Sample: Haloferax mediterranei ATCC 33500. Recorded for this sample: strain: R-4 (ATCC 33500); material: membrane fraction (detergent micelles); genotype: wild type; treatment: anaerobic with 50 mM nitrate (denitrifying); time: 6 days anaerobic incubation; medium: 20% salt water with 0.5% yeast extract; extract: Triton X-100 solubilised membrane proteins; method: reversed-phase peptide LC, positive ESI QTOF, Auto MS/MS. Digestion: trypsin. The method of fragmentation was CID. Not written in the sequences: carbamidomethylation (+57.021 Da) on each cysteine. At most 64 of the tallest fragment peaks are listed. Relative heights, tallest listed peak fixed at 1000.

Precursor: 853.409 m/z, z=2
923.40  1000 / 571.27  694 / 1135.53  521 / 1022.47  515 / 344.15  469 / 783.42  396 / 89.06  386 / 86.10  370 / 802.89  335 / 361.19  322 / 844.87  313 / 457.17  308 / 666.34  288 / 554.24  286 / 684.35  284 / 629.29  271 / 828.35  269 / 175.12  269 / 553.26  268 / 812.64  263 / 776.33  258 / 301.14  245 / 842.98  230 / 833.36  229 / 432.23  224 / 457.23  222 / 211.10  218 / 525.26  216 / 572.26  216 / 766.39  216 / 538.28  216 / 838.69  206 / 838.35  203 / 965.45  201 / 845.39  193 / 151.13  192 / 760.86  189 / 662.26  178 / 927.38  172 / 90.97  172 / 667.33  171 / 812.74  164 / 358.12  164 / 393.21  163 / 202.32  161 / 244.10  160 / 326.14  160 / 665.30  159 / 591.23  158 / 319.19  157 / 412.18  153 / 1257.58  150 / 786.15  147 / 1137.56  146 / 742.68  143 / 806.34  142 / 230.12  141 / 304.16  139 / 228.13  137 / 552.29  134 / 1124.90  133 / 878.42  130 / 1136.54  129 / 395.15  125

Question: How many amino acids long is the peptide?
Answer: Its length is 14 residues.

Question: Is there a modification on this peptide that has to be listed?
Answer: Negative.

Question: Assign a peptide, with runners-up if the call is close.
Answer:
- EVDNLLVFDNDAWR (good)

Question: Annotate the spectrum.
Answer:
mz,ion
86.10,imm(L/I)
175.12,y1
211.10,b2-H2O
326.14,b3-H2O
344.15,b3
361.19,y2
432.23,y3
553.26,b5-H2O
554.24,b5-NH3
571.27,b5
666.34,b6-H2O
667.33,b6-NH3
684.35,b6
766.39,b7-NH3
776.33,y6
783.42,b7
923.40,y7
1022.47,y8
1135.53,y9
1257.58,b11-NH3

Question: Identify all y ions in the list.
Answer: y1, y2, y3, y6, y7, y8 and y9.

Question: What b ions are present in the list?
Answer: b3, b5, b6 and b7.

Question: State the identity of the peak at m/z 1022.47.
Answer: The peak at m/z 1022.47 is the ion y8, which here means the last 8 residues (VFDNDAWR), charge 1+.